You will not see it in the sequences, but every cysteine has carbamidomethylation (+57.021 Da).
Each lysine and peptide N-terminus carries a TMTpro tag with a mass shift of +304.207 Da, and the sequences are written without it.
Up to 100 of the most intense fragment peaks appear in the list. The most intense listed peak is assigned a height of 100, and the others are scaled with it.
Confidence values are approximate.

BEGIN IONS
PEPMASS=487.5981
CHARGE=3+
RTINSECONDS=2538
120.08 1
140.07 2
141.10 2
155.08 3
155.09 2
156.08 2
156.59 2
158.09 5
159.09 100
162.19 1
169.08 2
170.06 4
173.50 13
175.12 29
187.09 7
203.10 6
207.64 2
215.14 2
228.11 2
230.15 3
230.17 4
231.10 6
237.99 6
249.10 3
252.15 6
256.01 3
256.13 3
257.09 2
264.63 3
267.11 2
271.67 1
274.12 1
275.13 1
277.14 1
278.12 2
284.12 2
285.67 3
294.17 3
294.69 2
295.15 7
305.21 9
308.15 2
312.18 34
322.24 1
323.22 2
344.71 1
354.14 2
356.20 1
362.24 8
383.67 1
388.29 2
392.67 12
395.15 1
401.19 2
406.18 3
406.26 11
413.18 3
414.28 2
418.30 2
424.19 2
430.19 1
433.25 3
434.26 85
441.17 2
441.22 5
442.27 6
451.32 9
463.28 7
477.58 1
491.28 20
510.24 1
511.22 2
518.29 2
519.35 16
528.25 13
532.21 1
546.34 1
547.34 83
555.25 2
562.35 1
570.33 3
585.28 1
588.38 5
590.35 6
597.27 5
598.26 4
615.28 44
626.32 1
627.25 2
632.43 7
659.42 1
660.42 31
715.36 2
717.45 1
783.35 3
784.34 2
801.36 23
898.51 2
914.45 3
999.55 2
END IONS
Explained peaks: 175.12 -> y1, 312.18 -> y2, 156.59 -> y2 2+, 441.22 -> y3, 528.25 -> y4, 264.63 -> y4 2+, 615.28 -> y5, 308.15 -> y5 2+, 801.36 -> y6, 401.19 -> y6 2+, 914.45 -> y7, 434.26 -> b1, 547.34 -> b2, 660.42 -> b3, 158.09 -> y1-NH3, 294.17 -> y2-H2O, 295.15 -> y2-NH3, 424.19 -> y3-NH3, 510.24 -> y4-H2O, 511.22 -> y4-NH3, 597.27 -> y5-H2O, 598.26 -> y5-NH3, 783.35 -> y6-H2O, 784.34 -> y6-NH3, 392.67 -> y6-NH3 2+, 406.26 -> a1, 519.35 -> a2, 632.43 -> a3, 249.10 -> internal EH-H2O, 267.11 -> internal EH, 274.12 -> internal WS, 354.14 -> internal SEH, 441.17 -> internal SSEH, 159.09 -> immonium W, 305.21 -> tag ion
Candidate: ELLWSSEHR
Match confidence: confident, 99%
Modified residues: only the fixed ones
Elemental formula: C59[13C]7H102N16[15N]2O19
Share of listed intensity explained: 73%
Cleavages seen: 8 of 8
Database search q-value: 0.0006

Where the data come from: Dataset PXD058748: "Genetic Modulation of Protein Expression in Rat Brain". The sample derives from Rattus norvegicus. Sample details: material: whole brain. Digest: trypsin. Fragmentation: HCD; instrument: Orbitrap Fusion.